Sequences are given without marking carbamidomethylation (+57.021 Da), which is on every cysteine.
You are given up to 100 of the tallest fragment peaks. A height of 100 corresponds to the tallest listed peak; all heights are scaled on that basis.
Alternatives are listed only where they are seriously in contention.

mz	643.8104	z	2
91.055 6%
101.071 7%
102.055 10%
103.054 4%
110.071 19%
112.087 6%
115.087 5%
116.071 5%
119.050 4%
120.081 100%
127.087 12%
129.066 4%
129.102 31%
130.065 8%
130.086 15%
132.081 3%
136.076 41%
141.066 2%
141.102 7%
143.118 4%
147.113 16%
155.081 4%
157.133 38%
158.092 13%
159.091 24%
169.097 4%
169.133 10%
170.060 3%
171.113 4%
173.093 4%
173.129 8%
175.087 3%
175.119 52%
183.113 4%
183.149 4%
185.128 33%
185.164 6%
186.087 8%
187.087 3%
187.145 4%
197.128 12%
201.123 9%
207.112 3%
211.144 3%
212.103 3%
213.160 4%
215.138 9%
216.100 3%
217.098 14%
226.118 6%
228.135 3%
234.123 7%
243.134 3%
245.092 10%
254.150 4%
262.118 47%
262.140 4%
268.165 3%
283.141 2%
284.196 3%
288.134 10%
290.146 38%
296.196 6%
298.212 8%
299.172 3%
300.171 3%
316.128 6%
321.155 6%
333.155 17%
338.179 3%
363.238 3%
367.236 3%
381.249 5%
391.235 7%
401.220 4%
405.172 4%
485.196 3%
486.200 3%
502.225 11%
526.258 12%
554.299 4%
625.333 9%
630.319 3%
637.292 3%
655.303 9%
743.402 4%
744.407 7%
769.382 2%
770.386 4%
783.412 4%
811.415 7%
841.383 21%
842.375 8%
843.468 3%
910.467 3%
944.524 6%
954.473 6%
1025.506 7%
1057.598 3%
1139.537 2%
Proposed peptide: FNALWESTYR [99%]
Mods: none; Formula: C60H83N15O17; Monoisotopic mass: 1285.6091 Da; Precursor error: -2.2 ppm; Bond coverage: 8 of 9; Measured neutral mass: 1285.606 Da; Residues the ladder does not order: S7-T8
Assigned peaks: 102.055: immonium E; 112.087: immonium R-17; 120.081: immonium F; 136.076: immonium Y; 157.133: AL-28 internal; 158.092: y1-17; 159.091: immonium W; 175.119: y1; 185.128: AL internal; 186.087: NA internal; 234.123: a2; 245.092: b2-17; 262.118: b2; 299.172: NAL internal; 300.171: LW internal; 316.128: b3-17; 321.155: y2-17; 333.155: b3; 338.179: y2; 526.258: y4; 637.292: y5-18; 655.303: y5; 841.383: y6; 954.473: y7; 1025.506: y8; 1139.537: y9

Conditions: The peptides come from proteins digested with trypsin. Fragmentation was done with HCD.